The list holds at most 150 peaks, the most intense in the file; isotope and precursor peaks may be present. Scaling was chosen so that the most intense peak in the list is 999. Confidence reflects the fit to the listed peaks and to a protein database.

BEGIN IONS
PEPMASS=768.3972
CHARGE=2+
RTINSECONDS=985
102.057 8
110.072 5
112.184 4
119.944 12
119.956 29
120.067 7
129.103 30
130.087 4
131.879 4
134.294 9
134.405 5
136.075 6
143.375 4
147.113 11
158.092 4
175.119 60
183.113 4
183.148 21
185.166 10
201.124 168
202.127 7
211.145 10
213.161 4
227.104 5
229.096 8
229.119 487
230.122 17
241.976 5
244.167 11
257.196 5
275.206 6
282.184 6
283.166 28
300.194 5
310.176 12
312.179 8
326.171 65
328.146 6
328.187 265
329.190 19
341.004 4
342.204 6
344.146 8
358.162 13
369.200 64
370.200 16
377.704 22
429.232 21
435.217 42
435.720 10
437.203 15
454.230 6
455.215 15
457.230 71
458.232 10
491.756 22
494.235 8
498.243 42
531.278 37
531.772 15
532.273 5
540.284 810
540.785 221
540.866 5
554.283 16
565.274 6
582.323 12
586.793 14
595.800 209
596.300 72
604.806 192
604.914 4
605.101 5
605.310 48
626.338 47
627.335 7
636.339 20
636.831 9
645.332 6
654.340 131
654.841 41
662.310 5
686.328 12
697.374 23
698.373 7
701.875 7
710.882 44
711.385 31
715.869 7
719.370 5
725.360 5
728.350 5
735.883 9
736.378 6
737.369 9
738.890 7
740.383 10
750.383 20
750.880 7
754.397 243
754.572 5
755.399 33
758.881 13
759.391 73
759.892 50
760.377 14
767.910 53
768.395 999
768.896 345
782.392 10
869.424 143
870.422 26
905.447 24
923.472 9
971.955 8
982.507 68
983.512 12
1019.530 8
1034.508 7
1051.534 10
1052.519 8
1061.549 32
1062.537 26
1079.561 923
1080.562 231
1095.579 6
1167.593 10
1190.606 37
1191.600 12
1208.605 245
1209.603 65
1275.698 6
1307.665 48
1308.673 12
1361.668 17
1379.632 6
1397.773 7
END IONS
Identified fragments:
  175.12 y1 +R
  312.18 y2 +H
  369.20 y3 +G
  498.24 y4 +E
  626.34 y5 +K
  697.37 y6 +A
  754.40 y7 +G
  377.70 y7^2+
  869.42 y8 +N[Deamidated]
  435.22 y8^2+
  982.51 y9 +L
  491.76 y9^2+
  1079.56 y10 +P
  540.28 y10^2+
  1208.61 y11 +E
  604.81 y11^2+
  1307.67 y12 +V
  654.34 y12^2+
  710.88 y13^2+ +L
  229.12 b2 +DL
  328.19 b3 +V
  457.23 b4 +E
  554.28 b5 +P
  782.39 b7 +LN[Deamidated]
  1167.59 b11
  1361.67 b13 +GH
  158.09 y1-NH3
  737.37 y7-NH3
  1061.55 y10-H2O
  1062.54 y10-NH3
  531.28 y10-H2O^2+
  531.77 y10-NH3^2+
  595.80 y11-H2O^2+
  645.33 y12-H2O^2+
  701.88 y13-H2O^2+
  310.18 b3-H2O
  201.12 a2
  300.19 a3
  429.23 a4
  759.39 precursor-H2O^2+
  768.40 precursor^2+
  183.15 int. PL-CO
  185.17 int. LV-CO
  211.15 int. PL
  213.16 int. LV
  227.10 int. EP
  326.17 int. VEP
  342.20 int. LVE
  454.23 int. PLN[Deamidated]GA
  455.22 int. EPLN[Deamidated]
  582.32 int. PLN[Deamidated]GAK
  102.06 E immonium
  110.07 H immonium
  202.13 a2 13C
  230.12 b2 13C
  329.19 b3 13C
  370.20 y3 13C
  435.72 y8^2+ 13C
  458.23 b4 13C
  532.27 y10-NH3^2+ 13C
  540.79 y10^2+ 13C
  596.30 y11-H2O^2+ 13C
  605.31 y11^2+ 13C
  654.84 y12^2+ 13C
  698.37 y6 13C
  711.39 y13^2+ 13C
  755.40 y7 13C
  759.89 precursor-H2O^2+ 13C
  768.90 precursor^2+ 13C
  870.42 y8 13C
  983.51 y9 13C
  1080.56 y10 13C
  1209.60 y11 13C
  1308.67 y12 13C
Possible sequences:
#1 DLVEPLN[Deamidated]GAKEGHR | confident, 99%
Cleavages seen: 13 of 13
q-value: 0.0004
Source protein: Methyl-coenzyme M reductase subunit gamma (mcrG, Q6LWZ6)
Measured neutral mass: 1534.780 Da
Residues whose order the peaks leave open: none

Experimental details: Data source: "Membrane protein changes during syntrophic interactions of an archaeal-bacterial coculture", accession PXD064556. Species in the dataset: Nitratidesulfovibrio vulgaris str. Hildenborough and Methanococcus maripaludis S2. Sample conditions: treatment: monoculture; material: whole cells; medium: CCMA medium, anaerobic, 37 °C; time: stationary phase. The proteins had been digested by trypsin. Which instrument and fragmentation? Orbitrap Exploris 480 and HCD.